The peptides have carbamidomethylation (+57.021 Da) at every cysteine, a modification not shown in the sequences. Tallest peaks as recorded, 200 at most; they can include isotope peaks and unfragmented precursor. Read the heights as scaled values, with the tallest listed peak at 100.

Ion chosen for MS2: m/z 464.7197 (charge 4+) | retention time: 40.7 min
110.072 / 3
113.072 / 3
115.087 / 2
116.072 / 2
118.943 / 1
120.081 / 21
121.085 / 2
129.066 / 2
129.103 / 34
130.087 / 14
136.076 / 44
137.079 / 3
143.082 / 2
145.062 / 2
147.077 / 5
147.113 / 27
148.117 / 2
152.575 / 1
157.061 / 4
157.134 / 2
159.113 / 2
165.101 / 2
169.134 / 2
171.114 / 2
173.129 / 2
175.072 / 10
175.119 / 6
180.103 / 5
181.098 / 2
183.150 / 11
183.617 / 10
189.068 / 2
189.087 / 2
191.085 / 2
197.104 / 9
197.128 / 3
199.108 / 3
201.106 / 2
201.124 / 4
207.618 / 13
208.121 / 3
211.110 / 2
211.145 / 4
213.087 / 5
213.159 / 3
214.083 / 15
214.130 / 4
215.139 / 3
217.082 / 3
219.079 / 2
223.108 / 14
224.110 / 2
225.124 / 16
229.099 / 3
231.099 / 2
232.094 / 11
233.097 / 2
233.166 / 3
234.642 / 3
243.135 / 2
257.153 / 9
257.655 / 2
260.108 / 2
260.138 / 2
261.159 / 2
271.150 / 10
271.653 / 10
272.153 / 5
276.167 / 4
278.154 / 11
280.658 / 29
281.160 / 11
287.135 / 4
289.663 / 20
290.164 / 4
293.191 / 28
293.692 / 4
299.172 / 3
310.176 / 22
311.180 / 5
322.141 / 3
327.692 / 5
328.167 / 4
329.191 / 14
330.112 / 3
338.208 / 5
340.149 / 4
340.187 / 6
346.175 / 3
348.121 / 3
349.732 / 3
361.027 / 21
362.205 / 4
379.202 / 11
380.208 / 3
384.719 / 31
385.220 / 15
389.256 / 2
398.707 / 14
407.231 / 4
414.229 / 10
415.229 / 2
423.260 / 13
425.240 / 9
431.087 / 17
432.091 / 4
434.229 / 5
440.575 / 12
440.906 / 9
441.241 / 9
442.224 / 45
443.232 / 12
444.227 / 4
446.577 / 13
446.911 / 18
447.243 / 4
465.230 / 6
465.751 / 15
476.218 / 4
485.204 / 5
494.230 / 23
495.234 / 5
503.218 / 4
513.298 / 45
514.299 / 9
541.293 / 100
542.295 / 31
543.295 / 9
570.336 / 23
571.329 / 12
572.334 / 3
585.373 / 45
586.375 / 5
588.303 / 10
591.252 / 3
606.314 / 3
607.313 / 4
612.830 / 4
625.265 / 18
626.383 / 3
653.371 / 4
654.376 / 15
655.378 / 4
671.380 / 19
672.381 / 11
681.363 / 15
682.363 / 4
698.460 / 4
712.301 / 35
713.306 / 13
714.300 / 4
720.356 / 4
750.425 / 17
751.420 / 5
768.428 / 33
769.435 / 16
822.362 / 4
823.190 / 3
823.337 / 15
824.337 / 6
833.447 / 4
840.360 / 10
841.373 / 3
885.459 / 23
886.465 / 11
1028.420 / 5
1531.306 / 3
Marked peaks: 129.103 (y1-H2O), 130.087 (y1-NH3), 147.113 (y1), 148.117 (y1 isotope), 181.098 (y3-H2O 2+), 197.104 (b2-NH3), 214.083 (int. SSG-H2O), 214.130 (b2), 232.094 (int. SSG), 233.097 (int. SSG isotope), 271.150 (b5 2+), 278.154 (y2), 327.692 (b6 2+), 328.167 (int. PMV), 330.112 (int. MDT-H2O), 348.121 (int. MDT), 362.205 (b7-H2O 2+), 379.202 (y3), 380.208 (y3 isotope), 414.229 (a4), 415.229 (a4 isotope), 434.229 (b9-H2O 2+), 442.224 (b4), 443.232 (b4 isotope), 476.218 (y4-H2O), 494.230 (y4), 495.234 (y4 isotope), 513.298 (a5), 514.299 (a5 isotope), 541.293 (b5), 542.295 (b5 isotope), 543.295 (b5 2nd isotope), 625.265 (y5), 626.383 (a6), 654.376 (b6), 655.378 (b6 isotope), 712.301 (y6), 713.306 (y6 isotope), 823.337 (y7-NH3), 824.337 (y7-NH3 isotope), 840.360 (y7), 885.459 (b9), 886.465 (b9 isotope), 1028.420 (y9)
Candidate peptides:
- GRPMVISSGMQSMDTMK, probability 0.99
Modifications: none
Elemental formula: C74H130N22O25S4
Monoisotopic mass: 1854.8460 Da
Cleavages seen: 13 of 16
Protein: N-acetylneuraminate-9-phosphate synthase (NANS, Q9NR45)
Protein positions: 150-166
Protein's organism: Homo sapiens
Measured neutral mass: 1854.850 Da
Residues the ladder does not order: G1-R2, P3-M4

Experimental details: organism=Homo sapiens. The protease here was trypsin. Spectra were acquired by HCD fragmentation.